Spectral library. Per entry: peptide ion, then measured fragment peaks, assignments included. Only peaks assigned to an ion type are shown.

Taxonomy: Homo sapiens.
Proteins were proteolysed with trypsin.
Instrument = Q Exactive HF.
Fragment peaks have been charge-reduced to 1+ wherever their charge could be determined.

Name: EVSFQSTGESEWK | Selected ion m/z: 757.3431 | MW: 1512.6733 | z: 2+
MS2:
147.113:117 y1, 159.091:208 imm W, 187.071:84 int. GE, 198.087:38 int. QS-18, 199.070:58 int. ES-18, 201.123:999 a2, 207.112:579 int. SF-28, 211.107:188 b2-18
216.097:59 int. QS, 217.081:70 int. ES, 229.118:232 b2, 235.107:195 int. SF, 274.102:41 int. GES, 276.133:138 int. FQ, 288.118:54 int. TGE, 298.139:339 b3-18
315.181:44 y2-18, 316.165:104 y2-17, 333.191:606 y2, 363.164:104 int. SFQ, 375.151:65 int. STGE, 444.226:107 y3-18, 445.208:61 b4-18, 462.238:70 y3
549.267:355 y4, 678.305:100 b6, 735.331:395 y6, 818.365:37 b8-18, 836.376:296 b8, 905.397:113 y8-18, 923.408:731 y8, 1033.456:69 y9-18
1034.443:456 b10-18, 1051.466:155 y9, 1198.530:114 y10, 1267.563:54 y11-18, 1285.563:239 y11
$$$$
Chance of being right: 0.99

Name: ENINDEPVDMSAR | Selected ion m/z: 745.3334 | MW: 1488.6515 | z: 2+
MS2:
158.092:53 y1-17, 175.119:350 y1, 200.140:44 int. NI-28, 215.103:48 int. VD, 216.098:53 a2, 226.082:184 b2-18, 227.065:55 b2-17, 228.134:64 int. NI
229.129:67 y2-17, 230.077:52 int. ND, 244.092:386 b2, 246.155:105 y2, 312.157:50 int. PVD, 333.190:65 y3, 339.167:55 b3-18, 343.160:163 int. IND
464.228:306 y4, 579.259:111 y5, 678.325:56 y6, 758.351:46 y7-17, 775.376:999 y7, 886.414:94 y8-18, 904.418:218 y8, 1019.439:244 y9
1116.461:86 y10-17, 1133.486:364 y10, 1246.575:111 y11
$$$$
Chance of being right: 0.99